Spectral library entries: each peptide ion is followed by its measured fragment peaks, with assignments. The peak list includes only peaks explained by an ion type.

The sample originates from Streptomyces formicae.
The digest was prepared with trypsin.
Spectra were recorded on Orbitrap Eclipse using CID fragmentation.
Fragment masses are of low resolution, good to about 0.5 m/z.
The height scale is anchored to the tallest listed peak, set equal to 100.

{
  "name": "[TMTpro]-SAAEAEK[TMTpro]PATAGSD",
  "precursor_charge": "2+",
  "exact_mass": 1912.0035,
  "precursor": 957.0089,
  "peakList": [[392.2, 6, "b_1"], [463.3, 7, "b_2"], [534.4, 7, "b_3"], [600.3, 11, "y_7-H2O"], [618.3, 40, "y_7"], [648.4, 70, "b_7(2+)"], [663.4, 25, "b_4"], [732.5, 39, "b_9(2+)"], [734.4, 13, "b_5"], [782.9, 45, "b_10(2+)"], [809.5, 24, "b_11-H2O(2+)"], [818.6, 71, "b_11(2+)"], [847.0, 34, "b_12(2+)"], [863.4, 40, "b_6"], [864.4, 5, "b_6+i"], [881.5, 16, "b_13-H2O(2+)"], [890.5, 59, "b_13(2+)"], [948.0, 8, "prec-H2O(2+)"], [1032.6, 4, "y_8-H2O"], [1050.6, 38, "y_8"], [1161.6, 5, "y_9-H2O"], [1179.6, 12, "y_9"], [1250.6, 25, "y_10"], [1251.6, 6, "y_10+i"], [1267.7, 5, "a_7"], [1295.8, 100, "b_7"], [1379.8, 13, "y_11"], [1450.7, 15, "y_12"], [1521.8, 8, "y_13"], [1751.9, 9, "a_13"]]
}
Reliability: 99%